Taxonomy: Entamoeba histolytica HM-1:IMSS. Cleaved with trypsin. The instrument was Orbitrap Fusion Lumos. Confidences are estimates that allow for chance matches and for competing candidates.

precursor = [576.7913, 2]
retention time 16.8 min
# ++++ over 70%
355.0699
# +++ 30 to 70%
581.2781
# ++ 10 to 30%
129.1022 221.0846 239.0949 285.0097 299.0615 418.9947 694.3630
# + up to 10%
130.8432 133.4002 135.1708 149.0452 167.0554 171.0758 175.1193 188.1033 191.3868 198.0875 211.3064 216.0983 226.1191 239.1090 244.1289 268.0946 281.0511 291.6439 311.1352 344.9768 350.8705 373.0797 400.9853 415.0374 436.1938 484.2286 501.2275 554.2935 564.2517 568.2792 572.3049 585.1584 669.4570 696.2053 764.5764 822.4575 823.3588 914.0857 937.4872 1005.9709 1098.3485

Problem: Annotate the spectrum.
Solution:
y1 175.1193
y4 484.2286
y5 581.2781
y6 694.3630
y7 822.4575
y8 937.4872
b2 216.0983
b5 572.3049
y5-NH3 564.2517
b2-H2O 198.0875
b5-H2O 554.2935
a2 188.1033
p-NH3^2 568.2792

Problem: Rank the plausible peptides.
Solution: NTDKLPGHDR
Estimated probability: 0.99

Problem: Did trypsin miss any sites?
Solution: The peptide has 1, after K4.

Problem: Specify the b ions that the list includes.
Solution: b2 and b5.

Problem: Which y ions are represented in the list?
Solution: y1, y4, y5, y6, y7 and y8.

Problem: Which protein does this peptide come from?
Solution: Malate dehydrogenase, putative (EHI_165350, C4M213), residues 313 to 322; the same sequence is also encoded elsewhere (other genes: 1).